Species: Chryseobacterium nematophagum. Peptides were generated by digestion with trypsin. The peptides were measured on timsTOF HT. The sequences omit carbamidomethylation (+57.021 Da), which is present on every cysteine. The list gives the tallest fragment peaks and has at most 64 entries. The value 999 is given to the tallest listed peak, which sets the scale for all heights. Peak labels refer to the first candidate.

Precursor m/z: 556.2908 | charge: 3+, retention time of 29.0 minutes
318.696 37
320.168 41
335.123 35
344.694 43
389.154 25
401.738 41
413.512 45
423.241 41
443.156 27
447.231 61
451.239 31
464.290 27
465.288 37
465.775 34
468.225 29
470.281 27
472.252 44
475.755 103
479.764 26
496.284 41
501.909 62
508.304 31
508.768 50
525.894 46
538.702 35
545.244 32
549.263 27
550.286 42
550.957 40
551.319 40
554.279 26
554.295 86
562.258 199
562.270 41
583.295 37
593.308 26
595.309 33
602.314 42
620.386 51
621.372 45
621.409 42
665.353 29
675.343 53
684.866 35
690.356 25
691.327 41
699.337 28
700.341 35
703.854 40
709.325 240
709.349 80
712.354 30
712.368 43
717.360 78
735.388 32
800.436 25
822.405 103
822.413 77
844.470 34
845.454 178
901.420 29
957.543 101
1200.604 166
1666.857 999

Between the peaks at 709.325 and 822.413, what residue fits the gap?
The spacing comes out at 113.088. That corresponds to leucine or isoleucine (L/I), residue mass 113.084.

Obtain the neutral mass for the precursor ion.
From (m/z − 1.00728) × 3 we get 1665.851 Da.

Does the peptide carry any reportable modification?
Yes. Reportable: cyclisation to pyroglutamate on the N-terminus.

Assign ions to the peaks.
447.231 → y4
562.258 → y5
709.325 → y6
822.413 → y7
475.755 → y8^2
1200.604 → y10
554.295 → b5
717.360 → b6
845.454 → b7
602.314 → b10-NH3^2
550.286 → parent-H2O^3
1666.857 → parent

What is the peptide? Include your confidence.
- [Gln->pyro-Glu]-QNLKSYKIFDQSGR (firm)

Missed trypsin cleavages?
2, on the C-terminal side of K4 and K7.

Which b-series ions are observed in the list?
b5, b6 and b7.

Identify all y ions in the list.
y4, y5, y6, y7, y8 and y10.

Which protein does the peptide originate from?
T9SS C-terminal target domain-containing protein (D1632_13610, A0A3M7L9H3), residues 223 to 236.